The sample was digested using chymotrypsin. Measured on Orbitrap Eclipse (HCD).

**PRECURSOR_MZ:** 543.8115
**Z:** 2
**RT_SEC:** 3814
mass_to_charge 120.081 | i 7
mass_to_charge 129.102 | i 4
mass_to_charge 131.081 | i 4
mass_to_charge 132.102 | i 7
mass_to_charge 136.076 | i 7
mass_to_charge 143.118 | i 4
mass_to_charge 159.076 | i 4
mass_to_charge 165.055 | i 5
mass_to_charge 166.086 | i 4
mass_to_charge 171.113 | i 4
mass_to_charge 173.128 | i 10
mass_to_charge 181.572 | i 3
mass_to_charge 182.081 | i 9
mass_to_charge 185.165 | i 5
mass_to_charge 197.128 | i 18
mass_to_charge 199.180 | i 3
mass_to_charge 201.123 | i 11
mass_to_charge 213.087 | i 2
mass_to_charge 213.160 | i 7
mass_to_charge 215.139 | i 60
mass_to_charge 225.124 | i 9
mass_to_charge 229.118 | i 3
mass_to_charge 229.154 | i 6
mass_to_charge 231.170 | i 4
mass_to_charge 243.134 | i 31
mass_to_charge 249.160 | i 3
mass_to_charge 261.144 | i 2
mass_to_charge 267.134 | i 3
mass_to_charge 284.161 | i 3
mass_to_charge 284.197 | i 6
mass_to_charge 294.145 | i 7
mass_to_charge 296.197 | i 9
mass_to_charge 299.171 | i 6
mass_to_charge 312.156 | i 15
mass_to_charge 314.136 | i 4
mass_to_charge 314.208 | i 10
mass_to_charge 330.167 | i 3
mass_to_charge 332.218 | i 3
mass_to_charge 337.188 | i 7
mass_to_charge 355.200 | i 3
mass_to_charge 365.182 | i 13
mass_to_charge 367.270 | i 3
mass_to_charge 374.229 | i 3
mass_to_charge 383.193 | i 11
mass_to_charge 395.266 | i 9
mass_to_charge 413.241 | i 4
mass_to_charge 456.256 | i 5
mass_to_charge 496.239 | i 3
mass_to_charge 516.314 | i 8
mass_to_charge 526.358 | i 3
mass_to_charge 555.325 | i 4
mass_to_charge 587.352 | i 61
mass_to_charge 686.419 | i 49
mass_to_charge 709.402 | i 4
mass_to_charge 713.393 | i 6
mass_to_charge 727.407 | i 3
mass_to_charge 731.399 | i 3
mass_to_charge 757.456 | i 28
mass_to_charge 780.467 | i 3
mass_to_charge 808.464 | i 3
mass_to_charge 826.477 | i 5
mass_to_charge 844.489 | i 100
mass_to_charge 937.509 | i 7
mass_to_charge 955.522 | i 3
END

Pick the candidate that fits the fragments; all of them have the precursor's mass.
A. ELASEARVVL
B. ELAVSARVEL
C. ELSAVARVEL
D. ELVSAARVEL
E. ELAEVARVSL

C, which is ELSAVARVEL. Ion matches (b and y): 6 for A, 10 for B, 12 for C, 9 for D and 4 for E.

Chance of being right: 99%
Ions assigned:
internal-SA-CO 131.081
y1 132.102
internal-AV-CO 143.118
internal-SA 159.076
internal-AV 171.113
internal-LS-CO 173.128
internal-LS 201.123
a2 215.139
b2-H2O 225.124
internal-VE 229.118
b2 243.134
y2 261.144
b3-H2O 312.156
b3 330.167
b7-H2O++ 355.200
b4-H2O 383.193
internal-ARVE 456.256
y4 516.314
y5 587.352
y6 686.419
b7-H2O 709.402
b7 727.407
y7 757.456
b8-H2O 808.464
b8 826.477
y8 844.489
b9-H2O 937.509
b9 955.522